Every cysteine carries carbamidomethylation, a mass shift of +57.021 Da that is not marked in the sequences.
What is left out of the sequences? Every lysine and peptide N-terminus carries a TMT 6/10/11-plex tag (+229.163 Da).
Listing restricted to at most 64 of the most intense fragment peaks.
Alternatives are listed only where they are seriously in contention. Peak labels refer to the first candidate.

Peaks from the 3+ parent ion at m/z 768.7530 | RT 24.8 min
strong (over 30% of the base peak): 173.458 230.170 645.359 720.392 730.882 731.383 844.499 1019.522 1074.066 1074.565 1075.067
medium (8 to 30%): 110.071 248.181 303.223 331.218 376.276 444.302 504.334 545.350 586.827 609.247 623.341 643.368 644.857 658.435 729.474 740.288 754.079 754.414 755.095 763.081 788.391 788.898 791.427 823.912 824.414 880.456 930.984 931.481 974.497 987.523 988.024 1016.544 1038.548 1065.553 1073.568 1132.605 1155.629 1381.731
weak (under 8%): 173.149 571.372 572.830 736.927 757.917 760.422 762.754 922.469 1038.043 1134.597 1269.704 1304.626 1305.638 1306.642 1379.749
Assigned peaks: y1 = 376.276 | y3 = 623.341 | y4 = 720.392 | y5 = 791.427 | y6 = 922.469 | y7 = 1019.522 | y8 = 1132.605 | y9^2 = 644.857 | y11^2 = 730.882 | y12^2 = 788.391 | y13^2 = 823.912 | y14^2 = 880.456 | y15^2 = 930.984 | y16^2 = 987.523 | b1 = 331.218 | b2 = 444.302 | b3 = 545.350 | b4 = 658.435 | b5 = 729.474 | b6 = 844.499 | b8 = 1016.544 | b9^2 = 586.827 | b10^2 = 643.368 | b9-17 = 1155.629 | a1 = 303.223 | precursor-18^3 = 762.754 | precursor-17^3 = 763.081 | tag ion = 230.170 | y9^2 M+1 = 645.359 | y11^2 M+1 = 731.383 | y12^2 M+1 = 788.898 | y13^2 M+1 = 824.414 | y16^2 M+1 = 988.024
Interpretation: TLTLAN[+0.9840]GDRIPMAPSCK
Confidence: 99%
PTMs: deamidation on N6
Elemental formula: C93[13C]8H172N24[15N]2O30S2
Explained intensity: 62%
Protein match: Dynein axonemal heavy chain 8 (DNAH8, Q96JB1)
Location: 2224-2240
Species: Homo sapiens

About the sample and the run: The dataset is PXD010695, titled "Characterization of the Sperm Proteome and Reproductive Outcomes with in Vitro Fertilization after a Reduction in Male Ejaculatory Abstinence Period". Organism(s): Homo sapiens. Sample details: material: sperm from semen; clinical group: normal. The protease used was trypsin. Acquisition: HCD on Orbitrap Fusion.